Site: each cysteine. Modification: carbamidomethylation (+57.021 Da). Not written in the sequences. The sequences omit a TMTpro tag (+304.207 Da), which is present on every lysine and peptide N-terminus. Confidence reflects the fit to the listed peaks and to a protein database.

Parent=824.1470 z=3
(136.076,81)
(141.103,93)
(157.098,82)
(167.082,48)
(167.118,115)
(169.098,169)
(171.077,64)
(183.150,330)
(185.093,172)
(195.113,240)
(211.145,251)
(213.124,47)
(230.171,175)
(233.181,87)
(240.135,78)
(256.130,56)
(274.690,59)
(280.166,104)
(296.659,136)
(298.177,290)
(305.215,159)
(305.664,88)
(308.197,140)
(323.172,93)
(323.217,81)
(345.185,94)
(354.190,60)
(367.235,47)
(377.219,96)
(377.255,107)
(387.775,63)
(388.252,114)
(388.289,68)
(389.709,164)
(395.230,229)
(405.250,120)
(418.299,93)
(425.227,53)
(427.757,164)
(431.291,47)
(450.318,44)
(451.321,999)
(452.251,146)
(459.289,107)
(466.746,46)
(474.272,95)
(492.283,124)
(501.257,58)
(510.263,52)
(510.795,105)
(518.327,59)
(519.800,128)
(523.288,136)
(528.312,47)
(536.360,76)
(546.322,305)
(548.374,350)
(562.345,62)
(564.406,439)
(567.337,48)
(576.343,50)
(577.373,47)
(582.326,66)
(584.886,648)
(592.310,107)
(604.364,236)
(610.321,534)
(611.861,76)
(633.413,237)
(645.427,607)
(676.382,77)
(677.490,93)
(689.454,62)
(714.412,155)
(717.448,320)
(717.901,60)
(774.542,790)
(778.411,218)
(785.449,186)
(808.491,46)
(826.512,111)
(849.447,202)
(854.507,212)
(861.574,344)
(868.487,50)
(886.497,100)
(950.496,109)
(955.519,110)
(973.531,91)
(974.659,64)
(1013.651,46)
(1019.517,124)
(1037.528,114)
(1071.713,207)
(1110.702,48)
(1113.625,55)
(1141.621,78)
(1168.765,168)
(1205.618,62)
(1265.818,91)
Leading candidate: M(ox)ASPAATSPAPPPISPIIK, 0.99
PTMs: oxidation on M1; Monoisotopic mass: 2469.4162 Da; Mass error: +1.2 ppm; Cleavages seen: 16 of 18; Measured neutral mass: 2469.419 Da; Residues the ladder does not order: P4-A5, P9-A10
Annotated peaks: internal PA-CO 141.103; internal SP-CO 157.098; internal SP-H2O 167.082; internal PP-CO 167.118; internal PA 169.098; internal PI-CO 183.150; internal SP 185.093; internal PP 195.113; internal PI 211.145; internal PAA 240.135; internal ASP 256.130; internal PIS-H2O 280.166; internal PIS 298.177; tag ion 305.215; internal PPI 308.197; y4^2 387.775; internal PPIS 395.230; internal PPPI 405.250; y5^2 431.291; y1 451.321; b1 452.251; b2-CH4SO 459.289; internal PPPIS 492.283; b2 523.288; y7^2 536.360; b3-CH4SO 546.322; y2 564.406; a3 582.326; y8^2 584.886; b3-H2O 592.310; b3 610.321; y9^2 633.413; y3 677.490; b5-CH4SO 714.412; y4 774.542; b5 778.411; b6-CH4SO 785.449; b6 849.447; y5 861.574; b7-CH4SO 886.497; b7 950.496; b8-CH4SO 973.531; y6 974.659; b8-H2O 1019.517; b8 1037.528; y7 1071.713; b10-CH4SO 1141.621; y8 1168.765; b10 1205.618; y9 1265.818

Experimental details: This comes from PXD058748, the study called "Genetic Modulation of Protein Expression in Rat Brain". The sample material stems from Rattus norvegicus. Sample conditions: material: whole brain. The proteins were cleaved with trypsin. Spectra were recorded on Orbitrap Fusion using HCD fragmentation.